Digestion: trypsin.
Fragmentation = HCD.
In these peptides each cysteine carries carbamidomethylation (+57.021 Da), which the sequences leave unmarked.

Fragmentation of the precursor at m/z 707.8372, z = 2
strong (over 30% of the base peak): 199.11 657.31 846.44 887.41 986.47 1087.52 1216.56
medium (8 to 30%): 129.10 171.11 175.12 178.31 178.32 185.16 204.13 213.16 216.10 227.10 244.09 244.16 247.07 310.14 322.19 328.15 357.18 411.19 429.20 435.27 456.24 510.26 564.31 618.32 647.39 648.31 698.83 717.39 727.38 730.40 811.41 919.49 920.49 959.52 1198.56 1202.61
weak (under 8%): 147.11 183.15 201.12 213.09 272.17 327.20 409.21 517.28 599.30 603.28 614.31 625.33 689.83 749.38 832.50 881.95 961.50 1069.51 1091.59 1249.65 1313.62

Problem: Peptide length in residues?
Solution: Its length is 11 residues.

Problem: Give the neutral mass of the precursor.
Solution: Mass (neutral) 1413.660 Da, computed as (m/z − 1.00728) × 2.

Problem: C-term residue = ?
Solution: Arginine, R.

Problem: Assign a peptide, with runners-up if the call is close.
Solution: {"TPETVCYEIFR": 0.99}

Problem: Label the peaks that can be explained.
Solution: y6 887.41 | y8 1087.52 | y9 1216.56 | y7 986.47 | y10++ 657.31 | b2 199.11 | b3 328.15 | y5 727.38 | a2 171.11 | int. PE 227.10 | b3-H2O 310.14 | b4-H2O 411.19 | y10-H2O++ 648.31 | b4 429.20 | y1 175.12 | y4 564.31 | precursor-H2O++ 698.83 | y9-H2O 1198.56 | y2 322.19 | y3 435.27 | b5-H2O 510.26 | y8-H2O 1069.51 | y10 1313.62 | int. TV 201.12